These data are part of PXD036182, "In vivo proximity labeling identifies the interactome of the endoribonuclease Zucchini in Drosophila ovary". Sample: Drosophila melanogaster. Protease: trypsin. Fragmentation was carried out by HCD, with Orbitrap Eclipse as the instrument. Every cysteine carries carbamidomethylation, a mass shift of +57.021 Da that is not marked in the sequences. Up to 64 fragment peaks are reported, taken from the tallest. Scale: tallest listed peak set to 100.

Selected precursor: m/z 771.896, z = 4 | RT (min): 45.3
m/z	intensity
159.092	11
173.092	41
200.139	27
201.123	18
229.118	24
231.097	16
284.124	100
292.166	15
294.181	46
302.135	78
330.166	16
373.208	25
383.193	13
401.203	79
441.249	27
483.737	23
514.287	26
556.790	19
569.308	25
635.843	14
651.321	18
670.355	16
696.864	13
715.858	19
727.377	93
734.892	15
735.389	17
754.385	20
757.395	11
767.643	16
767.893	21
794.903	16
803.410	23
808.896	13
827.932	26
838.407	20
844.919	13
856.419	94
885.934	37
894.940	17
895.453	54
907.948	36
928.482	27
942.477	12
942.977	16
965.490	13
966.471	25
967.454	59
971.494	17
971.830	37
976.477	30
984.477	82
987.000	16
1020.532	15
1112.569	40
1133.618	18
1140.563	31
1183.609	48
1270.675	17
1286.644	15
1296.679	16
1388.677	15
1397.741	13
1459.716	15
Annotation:
m/z 284.124: b3-H2O
m/z 856.419: y8
m/z 727.377: y7
m/z 984.477: y9
m/z 401.203: b4
m/z 302.135: b3
m/z 967.454: y9-NH3
m/z 895.453: y23 3+
m/z 1183.609: y11
m/z 294.181: y2
m/z 173.092: b2
m/z 1112.569: y10
m/z 971.830: y25 3+ 13C
m/z 885.934: b15-H2O 2+
m/z 907.948: y16 2+
m/z 1140.563: y20 2+
m/z 976.477: y17 2+
m/z 928.482: y24 3+
m/z 200.139: int AK
m/z 441.249: y3
m/z 514.287: b5
m/z 827.932: y15 2+
m/z 966.471: y9-H2O
m/z 373.208: a4
m/z 569.308: y5
m/z 229.118: int EV
m/z 803.410: y21 3+
m/z 483.737: y9-H2O 2+
m/z 767.893: parent-NH3 4+ 13C
m/z 838.407: y8-H2O
m/z 715.858: b12 2+
m/z 556.790: y10 2+
m/z 201.123: int EV-CO
m/z 651.321: y17 3+
m/z 1133.618: b10
m/z 894.940: b15 2+
m/z 971.494: y25 3+
m/z 1270.675: b11
m/z 735.389: y14 2+ 13C
m/z 330.166: int TEV
m/z 942.977: b16-NH3 2+
m/z 231.097: int TE
m/z 987.000: b17 2+
m/z 670.355: y6
m/z 767.643: parent-NH3 4+
m/z 292.166: int YK
m/z 734.892: y14 2+
m/z 1020.532: b9
m/z 635.843: b11 2+
m/z 1397.741: y13
m/z 808.896: b13 2+
m/z 383.193: b4-H2O
m/z 942.477: b16-H2O 2+
m/z 159.092: W immonium
Sequences that fit:
1) ATEVIYKNTLHCWATIAKQEGTGAFFK (confident, 99%)
Modifications: only the fixed ones
Matched intensity: 92%
Protein match: ADP,ATP carrier protein (sesB, Q26365)
Protein positions: 260-286
Protein's organism: Drosophila melanogaster
Observed mass: 3083.555 Da